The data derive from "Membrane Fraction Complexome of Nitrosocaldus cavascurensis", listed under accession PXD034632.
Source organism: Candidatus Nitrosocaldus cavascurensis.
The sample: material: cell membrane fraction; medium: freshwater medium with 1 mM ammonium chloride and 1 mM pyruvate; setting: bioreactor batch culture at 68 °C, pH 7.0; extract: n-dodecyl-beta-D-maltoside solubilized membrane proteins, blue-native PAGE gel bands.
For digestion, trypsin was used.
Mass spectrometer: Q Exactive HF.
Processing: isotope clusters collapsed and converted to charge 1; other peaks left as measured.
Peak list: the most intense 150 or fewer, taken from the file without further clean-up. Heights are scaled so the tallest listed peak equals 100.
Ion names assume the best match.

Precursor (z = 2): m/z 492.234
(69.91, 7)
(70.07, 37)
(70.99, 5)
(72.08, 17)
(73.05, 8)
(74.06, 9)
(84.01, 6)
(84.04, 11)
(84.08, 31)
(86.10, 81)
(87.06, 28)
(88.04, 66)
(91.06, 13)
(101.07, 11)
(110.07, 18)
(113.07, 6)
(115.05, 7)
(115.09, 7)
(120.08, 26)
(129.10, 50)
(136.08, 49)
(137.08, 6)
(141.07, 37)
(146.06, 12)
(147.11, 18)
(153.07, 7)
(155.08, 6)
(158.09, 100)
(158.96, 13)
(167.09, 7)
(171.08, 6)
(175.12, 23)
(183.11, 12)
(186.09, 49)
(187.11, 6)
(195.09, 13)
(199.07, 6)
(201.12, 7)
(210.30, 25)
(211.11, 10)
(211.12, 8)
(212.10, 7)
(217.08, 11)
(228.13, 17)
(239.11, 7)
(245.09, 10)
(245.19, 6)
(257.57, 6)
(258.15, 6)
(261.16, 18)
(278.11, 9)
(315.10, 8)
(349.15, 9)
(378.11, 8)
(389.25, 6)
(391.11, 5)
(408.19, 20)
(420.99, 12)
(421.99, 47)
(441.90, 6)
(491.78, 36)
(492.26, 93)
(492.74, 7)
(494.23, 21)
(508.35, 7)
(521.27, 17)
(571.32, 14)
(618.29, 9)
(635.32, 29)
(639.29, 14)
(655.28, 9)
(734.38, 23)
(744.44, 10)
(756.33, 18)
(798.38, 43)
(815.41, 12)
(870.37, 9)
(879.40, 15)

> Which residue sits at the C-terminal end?
Lysine, K.

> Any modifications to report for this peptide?
Yes. What should be reported: oxidation on M6.

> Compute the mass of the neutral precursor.
First m/z − 1.00728, then × 2: 982.453 Da.

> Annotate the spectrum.
147.11	y1 +K
261.16	y2 +N
408.19	y3 +M[Oxidation]
521.27	y4 +I
635.32	y5 +N
798.38	y6 +Y
186.09	b2 +NA
349.15	b3 +Y
129.10	y1-H2O
571.32	y5-CH4SO
618.29	y5-NH3
734.38	y6-CH4SO
87.06	a1
158.09	a2
84.08	Imm-K-NH3
86.10	Imm-L/I
136.08	Imm-Y
137.08	Imm-Y iso1

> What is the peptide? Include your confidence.
NAYNIM[Oxidation]NK
Probability: 0.99

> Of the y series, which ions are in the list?
y1, y2, y3, y4, y5 and y6.

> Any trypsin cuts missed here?
There are none.